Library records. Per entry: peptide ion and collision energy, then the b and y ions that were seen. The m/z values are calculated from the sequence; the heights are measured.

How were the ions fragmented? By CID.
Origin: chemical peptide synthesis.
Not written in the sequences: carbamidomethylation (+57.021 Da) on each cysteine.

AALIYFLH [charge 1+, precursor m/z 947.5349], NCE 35
<pre>
1. {"mz": 369.250, "i": 3} = b4
2. {"mz": 416.229, "i": 11} = y3
3. {"mz": 532.313, "i": 9} = b5
4. {"mz": 579.293, "i": 19} = y4
5. {"mz": 679.381, "i": 100} = b6
6. {"mz": 692.377, "i": 8} = y5
7. {"mz": 792.465, "i": 53} = b7
8. {"mz": 805.461, "i": 8} = y6
9. {"mz": 876.498, "i": 2} = y7
</pre>

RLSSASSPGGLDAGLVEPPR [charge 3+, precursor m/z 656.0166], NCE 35
<pre>
1. {"mz": 369.224, "i": 44} = y3
2. {"mz": 498.267, "i": 30} = y4
3. {"mz": 507.272, "i": 4} = b11²⁺
4. {"mz": 515.294, "i": 1} = b5
5. {"mz": 564.786, "i": 5} = b12²⁺
6. {"mz": 590.820, "i": 1} = y12²⁺
7. {"mz": 597.336, "i": 30} = y5
8. {"mz": 600.304, "i": 18} = b13²⁺
9. {"mz": 602.326, "i": 3} = b6
10. {"mz": 628.815, "i": 10} = b14²⁺
11. {"mz": 639.346, "i": 5} = y13²⁺
12. {"mz": 682.862, "i": 1} = y14²⁺
13. {"mz": 685.357, "i": 36} = b15²⁺
14. {"mz": 689.358, "i": 5} = b7
15. {"mz": 710.420, "i": 5} = y6
16. {"mz": 726.378, "i": 12} = y15²⁺
17. {"mz": 734.891, "i": 43} = b16²⁺
18. {"mz": 767.441, "i": 12} = y7
19. {"mz": 799.413, "i": 100} = b17²⁺
20. {"mz": 838.478, "i": 3} = y8
21. {"mz": 847.939, "i": 2} = b18²⁺
22. {"mz": 900.453, "i": 1} = b10
23. {"mz": 953.505, "i": 4} = y9
24. {"mz": 1013.537, "i": 1} = b11
25. {"mz": 1128.564, "i": 1} = b12
26. {"mz": 1256.623, "i": 1} = b14
</pre>

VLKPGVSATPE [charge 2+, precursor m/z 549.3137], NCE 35
<pre>
1. {"mz": 213.160, "i": 5} = b2
2. {"mz": 245.113, "i": 59} = y2
3. {"mz": 341.255, "i": 10} = b3
4. {"mz": 346.161, "i": 6} = y3
5. {"mz": 427.261, "i": 1} = b9²⁺
6. {"mz": 443.237, "i": 4} = y9²⁺
7. {"mz": 475.787, "i": 7} = b10²⁺
8. {"mz": 495.329, "i": 2} = b5
9. {"mz": 499.779, "i": 4} = y10²⁺
10. {"mz": 504.230, "i": 8} = y5
11. {"mz": 594.397, "i": 18} = b6
12. {"mz": 681.429, "i": 2} = b7
13. {"mz": 752.466, "i": 8} = b8
14. {"mz": 757.373, "i": 100} = y8
15. {"mz": 853.514, "i": 92} = b9
16. {"mz": 885.468, "i": 28} = y9
</pre>

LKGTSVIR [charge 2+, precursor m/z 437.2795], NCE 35
<pre>
1. {"mz": 175.119, "i": 4} = y1
2. {"mz": 242.186, "i": 18} = b2
3. {"mz": 288.203, "i": 4} = y2
4. {"mz": 293.682, "i": 3} = b6²⁺
5. {"mz": 299.208, "i": 1} = b3
6. {"mz": 380.737, "i": 32} = y7²⁺
7. {"mz": 387.271, "i": 2} = y3
8. {"mz": 400.255, "i": 1} = b4
9. {"mz": 474.303, "i": 5} = y4
10. {"mz": 575.351, "i": 5} = y5
11. {"mz": 586.356, "i": 10} = b6
12. {"mz": 632.373, "i": 100} = y6
13. {"mz": 699.440, "i": 2} = b7
</pre>

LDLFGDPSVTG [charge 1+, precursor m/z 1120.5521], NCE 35
<pre>
1. {"mz": 460.240, "i": 34} = y5
2. {"mz": 575.267, "i": 1} = y6
3. {"mz": 632.289, "i": 4} = y7
4. {"mz": 661.319, "i": 11} = b6
5. {"mz": 779.357, "i": 7} = y8
6. {"mz": 845.404, "i": 9} = b8
7. {"mz": 892.441, "i": 6} = y9
8. {"mz": 944.472, "i": 100} = b9
9. {"mz": 1045.520, "i": 39} = b10
</pre>

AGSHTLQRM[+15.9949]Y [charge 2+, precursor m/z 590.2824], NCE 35
<pre>
1. {"mz": 182.081, "i": 7} = y1
2. {"mz": 329.117, "i": 11} = y2
3. {"mz": 353.157, "i": 26} = b4
4. {"mz": 426.228, "i": 33} = b8²⁺
5. {"mz": 454.204, "i": 39} = b5
6. {"mz": 482.737, "i": 72} = y7²⁺
7. {"mz": 485.218, "i": 59} = y3
8. {"mz": 499.745, "i": 100} = b9²⁺
9. {"mz": 526.253, "i": 37} = y8²⁺
10. {"mz": 554.764, "i": 24} = y9²⁺
11. {"mz": 567.289, "i": 98} = b6
12. {"mz": 613.276, "i": 54} = y4
13. {"mz": 695.347, "i": 24} = b7
14. {"mz": 726.360, "i": 70} = y5
15. {"mz": 827.408, "i": 87} = y6
16. {"mz": 851.448, "i": 17} = b8
17. {"mz": 964.467, "i": 11} = y7
18. {"mz": 998.484, "i": 9} = b9
</pre>

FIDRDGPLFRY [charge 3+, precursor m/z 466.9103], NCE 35
<pre>
1. {"mz": 182.081, "i": 2} = y1
2. {"mz": 261.160, "i": 9} = b2
3. {"mz": 338.182, "i": 2} = y2
4. {"mz": 348.197, "i": 7} = y5²⁺
5. {"mz": 376.708, "i": 2} = y6²⁺
6. {"mz": 401.198, "i": 4} = b7²⁺
7. {"mz": 457.740, "i": 5} = b8²⁺
8. {"mz": 485.251, "i": 15} = y3
9. {"mz": 512.272, "i": 3} = y8²⁺
10. {"mz": 569.786, "i": 100} = y9²⁺
11. {"mz": 598.335, "i": 5} = y4
12. {"mz": 609.325, "i": 3} = b10²⁺
13. {"mz": 626.328, "i": 22} = y10²⁺
14. {"mz": 695.388, "i": 1} = y5
15. {"mz": 704.336, "i": 3} = b6
16. {"mz": 752.409, "i": 3} = y6
17. {"mz": 801.389, "i": 1} = b7
</pre>

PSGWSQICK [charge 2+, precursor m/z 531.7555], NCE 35
<pre>
1. {"mz": 185.092, "i": 19} = b2
2. {"mz": 242.114, "i": 7} = b3
3. {"mz": 307.143, "i": 26} = y2
4. {"mz": 411.202, "i": 4} = y6²⁺
5. {"mz": 420.228, "i": 13} = y3
6. {"mz": 428.193, "i": 23} = b4
7. {"mz": 439.713, "i": 3} = y7²⁺
8. {"mz": 483.229, "i": 2} = y8²⁺
9. {"mz": 515.225, "i": 12} = b5
10. {"mz": 548.286, "i": 10} = y4
11. {"mz": 635.318, "i": 69} = y5
12. {"mz": 643.283, "i": 10} = b6
13. {"mz": 756.367, "i": 14} = b7
14. {"mz": 821.397, "i": 23} = y6
15. {"mz": 878.419, "i": 100} = y7
16. {"mz": 916.398, "i": 12} = b8
17. {"mz": 965.451, "i": 67} = y8
</pre>

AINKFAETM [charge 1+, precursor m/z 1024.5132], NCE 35
<pre>
1. {"mz": 299.171, "i": 2} = b3
2. {"mz": 427.266, "i": 19} = b4
3. {"mz": 574.335, "i": 48} = b5
4. {"mz": 598.254, "i": 3} = y5
5. {"mz": 645.372, "i": 41} = b6
6. {"mz": 726.349, "i": 17} = y6
7. {"mz": 774.414, "i": 100} = b7
8. {"mz": 840.392, "i": 37} = y7
9. {"mz": 875.462, "i": 86} = b8
10. {"mz": 953.476, "i": 1} = y8
</pre>